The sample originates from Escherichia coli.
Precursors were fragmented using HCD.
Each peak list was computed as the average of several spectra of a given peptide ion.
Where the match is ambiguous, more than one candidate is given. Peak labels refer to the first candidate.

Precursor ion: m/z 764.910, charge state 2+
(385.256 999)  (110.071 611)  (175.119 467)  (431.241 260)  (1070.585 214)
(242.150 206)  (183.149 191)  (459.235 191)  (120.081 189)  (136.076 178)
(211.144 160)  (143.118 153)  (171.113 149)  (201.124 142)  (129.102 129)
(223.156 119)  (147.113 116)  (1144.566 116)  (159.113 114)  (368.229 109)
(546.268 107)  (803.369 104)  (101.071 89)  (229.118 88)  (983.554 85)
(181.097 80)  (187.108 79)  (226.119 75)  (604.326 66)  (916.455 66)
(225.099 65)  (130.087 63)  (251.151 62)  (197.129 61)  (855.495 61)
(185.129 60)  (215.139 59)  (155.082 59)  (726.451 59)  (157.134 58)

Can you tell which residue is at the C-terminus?
R, that is, arginine.

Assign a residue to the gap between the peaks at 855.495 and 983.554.
The difference is 128.059, which corresponds to glutamine (Q), residue mass 128.059.

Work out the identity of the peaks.
175.119: y1 +R
385.256: y3 +PL
726.451: y6 +LLD
855.495: y7 +E
983.554: y8 +Q
1070.585: y9 +S
604.326: y10(2+) +H
459.235: b4
546.268: b5 +S
803.369: b7 +QE
916.455: b8 +L
1144.566: b10 +LD
368.229: y3-NH3
181.097: a2
431.241: a4
183.149: internal PL-CO
201.124: internal LD-CO
211.144: internal PL
223.156: internal LH-CO
225.099: internal HS
229.118: internal LD
251.151: internal LH
101.071: imm(Q)
110.071: imm(H)

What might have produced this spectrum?
Q[Gln->pyro-Glu]PLHSQELLDPLR (0.99)

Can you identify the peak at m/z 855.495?
m/z 855.495, ion y7, the last 7 residues (ELLDPLR), charge 1+.

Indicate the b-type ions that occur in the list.
b4, b5, b7, b8 and b10.

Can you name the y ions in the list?
y1, y3, y6, y7, y8, y9 and y10.

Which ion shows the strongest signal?
That peak, m/z 385.256, is y3: the last 3 residues (PLR), charge 1+.